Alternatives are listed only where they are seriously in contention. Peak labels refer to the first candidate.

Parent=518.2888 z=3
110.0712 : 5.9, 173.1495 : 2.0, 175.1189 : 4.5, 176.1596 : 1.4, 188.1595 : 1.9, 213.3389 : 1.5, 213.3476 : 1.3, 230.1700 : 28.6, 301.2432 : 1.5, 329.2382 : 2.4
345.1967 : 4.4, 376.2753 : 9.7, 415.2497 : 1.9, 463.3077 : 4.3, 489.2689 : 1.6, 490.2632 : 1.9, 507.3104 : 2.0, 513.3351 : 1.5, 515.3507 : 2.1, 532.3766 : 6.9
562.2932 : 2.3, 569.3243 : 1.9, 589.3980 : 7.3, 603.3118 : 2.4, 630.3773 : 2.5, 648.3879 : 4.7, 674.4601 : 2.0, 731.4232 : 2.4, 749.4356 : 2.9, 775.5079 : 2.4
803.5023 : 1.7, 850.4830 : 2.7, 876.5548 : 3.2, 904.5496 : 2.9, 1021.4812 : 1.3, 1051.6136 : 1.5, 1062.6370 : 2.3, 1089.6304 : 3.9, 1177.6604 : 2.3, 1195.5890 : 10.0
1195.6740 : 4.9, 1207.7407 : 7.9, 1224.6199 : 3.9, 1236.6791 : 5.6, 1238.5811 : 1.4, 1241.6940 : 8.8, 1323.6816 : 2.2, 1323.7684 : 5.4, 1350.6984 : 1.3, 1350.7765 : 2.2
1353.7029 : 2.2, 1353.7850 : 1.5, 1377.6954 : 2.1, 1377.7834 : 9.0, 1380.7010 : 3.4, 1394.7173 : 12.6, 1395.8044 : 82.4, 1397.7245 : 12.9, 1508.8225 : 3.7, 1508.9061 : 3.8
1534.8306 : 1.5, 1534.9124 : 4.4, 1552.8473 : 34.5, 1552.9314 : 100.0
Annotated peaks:
1552.8473: precursor
230.1700: tag ion
376.2753: y1
532.3766: y2
1224.6199: y8
630.3773: y3-NH3
329.2382: b1
731.4232: y4-NH3
603.3118: b3
515.3507: y2-NH3
489.2689: b2
301.2432: a1
1021.4812: b7
Sequence: [TMT6plex]-VC[Carbamidomethyl]NTTTDRK[TMT6plex]
Probability: 0.90
Mods: a TMT 6/10/11-plex tag on the N-terminus, carbamidomethylation on C2 and a TMT 6/10/11-plex tag on K9
Chemical formula: C58[13C]8H115N17[15N]2O21S
Monoisotopic mass: 1551.8445 Da
Matched intensity: 21%
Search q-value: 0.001
Source protein: Inositol 1,4,5-trisphosphate-gated calcium channel ITPR2 (ITPR2, Q14571)
Order not shown by the fragments: T4-D7

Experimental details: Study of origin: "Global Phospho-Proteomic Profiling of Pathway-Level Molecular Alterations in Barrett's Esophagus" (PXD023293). Sample organism: Homo sapiens. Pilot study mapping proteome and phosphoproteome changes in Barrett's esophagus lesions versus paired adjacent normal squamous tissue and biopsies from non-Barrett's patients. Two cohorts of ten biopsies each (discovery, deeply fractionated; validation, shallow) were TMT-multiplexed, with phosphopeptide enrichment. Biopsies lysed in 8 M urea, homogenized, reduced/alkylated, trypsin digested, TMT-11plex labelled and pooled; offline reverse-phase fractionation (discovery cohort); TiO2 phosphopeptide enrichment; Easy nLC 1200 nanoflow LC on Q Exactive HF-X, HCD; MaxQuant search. Sample conditions: material: esophageal biopsy; multiplexed: Barrett's esophagus, paired adjacent normal and non-Barrett's control biopsies. The enzyme used for digestion was trypsin. The experiment used Q Exactive HF-X as its mass spectrometer. The peak lists were processed by MaxQuant, which moves fragments of known charge to their 1+ m/z.